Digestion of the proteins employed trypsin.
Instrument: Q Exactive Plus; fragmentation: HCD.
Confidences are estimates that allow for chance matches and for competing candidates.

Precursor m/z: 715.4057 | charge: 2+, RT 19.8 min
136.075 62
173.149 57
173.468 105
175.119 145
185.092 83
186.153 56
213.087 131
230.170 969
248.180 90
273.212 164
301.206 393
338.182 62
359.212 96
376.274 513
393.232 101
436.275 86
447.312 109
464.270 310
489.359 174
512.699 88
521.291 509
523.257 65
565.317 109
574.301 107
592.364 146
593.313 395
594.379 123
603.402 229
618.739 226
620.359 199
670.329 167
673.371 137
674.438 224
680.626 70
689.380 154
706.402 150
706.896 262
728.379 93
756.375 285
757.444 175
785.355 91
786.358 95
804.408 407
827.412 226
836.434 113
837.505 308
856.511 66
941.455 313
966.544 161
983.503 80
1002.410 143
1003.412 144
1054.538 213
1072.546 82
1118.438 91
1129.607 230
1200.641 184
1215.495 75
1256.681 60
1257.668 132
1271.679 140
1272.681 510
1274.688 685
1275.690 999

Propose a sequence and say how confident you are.
[TMT6plex]-AYEYANLK[TMT6plex]
Chance of being right: 99%

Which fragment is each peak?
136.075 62 Y immonium
173.149 57 n/a
173.468 105 n/a
175.119 145 n/a
185.092 83 n/a
186.153 56 n/a
213.087 131 n/a
230.170 969 tag ion
248.180 90 n/a
273.212 164 a1
301.206 393 b1
338.182 62 n/a
359.212 96 n/a
376.274 513 y1
393.232 101 n/a
436.275 86 a2
447.312 109 n/a
464.270 310 b2
489.359 174 y2
512.699 88 n/a
521.291 509 n/a
523.257 65 n/a
565.317 109 n/a
574.301 107 n/a
592.364 146 n/a
593.313 395 b3
594.379 123 n/a
603.402 229 y3
618.739 226 n/a
620.359 199 n/a
670.329 167 n/a
673.371 137 n/a
674.438 224 y4
680.626 70 n/a
689.380 154 n/a
706.402 150 p-H2O²⁺
706.896 262 p-NH3²⁺
728.379 93 a4
756.375 285 b4
757.444 175 n/a
785.355 91 n/a
786.358 95 n/a
804.408 407 n/a
827.412 226 b5
836.434 113 n/a
837.505 308 y5
856.511 66 n/a
941.455 313 b6
966.544 161 y6
983.503 80 n/a
1002.410 143 n/a
1003.412 144 n/a
1054.538 213 b7
1072.546 82 n/a
1118.438 91 n/a
1129.607 230 y7
1200.641 184 n/a
1215.495 75 n/a
1256.681 60 n/a
1257.668 132 n/a
1271.679 140 n/a
1272.681 510 n/a
1274.688 685 n/a
1275.690 999 n/a

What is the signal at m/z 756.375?
m/z 756.375 represents b4, namely the first 4 residues (AYEY), charge 1+.